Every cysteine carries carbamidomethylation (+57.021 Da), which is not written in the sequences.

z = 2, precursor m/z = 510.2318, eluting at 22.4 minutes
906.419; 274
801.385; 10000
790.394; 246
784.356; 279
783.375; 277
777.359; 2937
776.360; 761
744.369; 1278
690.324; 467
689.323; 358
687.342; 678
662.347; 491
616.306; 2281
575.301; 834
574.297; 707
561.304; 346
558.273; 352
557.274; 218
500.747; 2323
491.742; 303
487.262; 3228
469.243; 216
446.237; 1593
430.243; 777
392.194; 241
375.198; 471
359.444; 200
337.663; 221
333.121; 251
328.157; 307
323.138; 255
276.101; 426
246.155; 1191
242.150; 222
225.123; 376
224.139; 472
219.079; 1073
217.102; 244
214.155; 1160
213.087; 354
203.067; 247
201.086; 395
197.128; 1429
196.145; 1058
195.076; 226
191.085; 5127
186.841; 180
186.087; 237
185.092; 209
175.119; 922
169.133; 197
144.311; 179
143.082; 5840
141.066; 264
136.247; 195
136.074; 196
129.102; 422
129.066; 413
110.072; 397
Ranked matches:
1. SMGGAEGPSAR - 99%
Molecular formula: C39H66N14O16S; Calculated monoisotopic mass: 1018.4502 Da; Explained intensity: 52%; Bonds covered: 8 of 10; Species: Ramazzottius varieornatus; Observed mass: 1018.449 Da; Residues whose order the peaks leave open: S1-M2, P8-S9
Fragment ions:
906.419; 274 ?
801.385; 10000 y9
790.394; 246 ?
784.356; 279 y9-NH3
783.375; 277 y9-H2O
777.359; 2937 ?
776.360; 761 ?
744.369; 1278 y8
690.324; 467 ?
689.323; 358 ?
687.342; 678 y7
662.347; 491 ?
616.306; 2281 y6
575.301; 834 ?
574.297; 707 ?
561.304; 346 ?
558.273; 352 ?
557.274; 218 ?
500.747; 2323 ?
491.742; 303 ?
487.262; 3228 y5
469.243; 216 ?
446.237; 1593 ?
430.243; 777 y4
392.194; 241 y9-H2O²⁺
375.198; 471 ?
359.444; 200 ?
337.663; 221 ?
333.121; 251 b4
328.157; 307 ?
323.138; 255 ?
276.101; 426 b3
246.155; 1191 y2
242.150; 222 ?
225.123; 376 ?
224.139; 472 ?
219.079; 1073 b2
217.102; 244 ?
214.155; 1160 ?
213.087; 354 ?
203.067; 247 ?
201.086; 395 internal AE
197.128; 1429 ?
196.145; 1058 ?
195.076; 226 ?
191.085; 5127 a2
186.841; 180 ?
186.087; 237 internal GGA
185.092; 209 internal PS
175.119; 922 y1
169.133; 197 ?
144.311; 179 ?
143.082; 5840 ?
141.066; 264 ?
136.247; 195 ?
136.074; 196 ?
129.102; 422 ?
129.066; 413 internal GA
110.072; 397 ?
Further peaks fit a co-eluting peptide: QLSDQAEAR, 2+, precursor 509.25. Ions: 242.150: b2; 375.198: y3; 446.237: y4; 574.297: y5; 689.323: y6

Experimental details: Species listed for the study: Ramazzottius varieornatus and Hypsibius exemplaris. Conditions of this sample: material: storage cells; treatment: starved 48 h. Enzymatic digestion was performed using trypsin. Acquisition details: instrument Orbitrap Exploris 480, fragmentation HCD.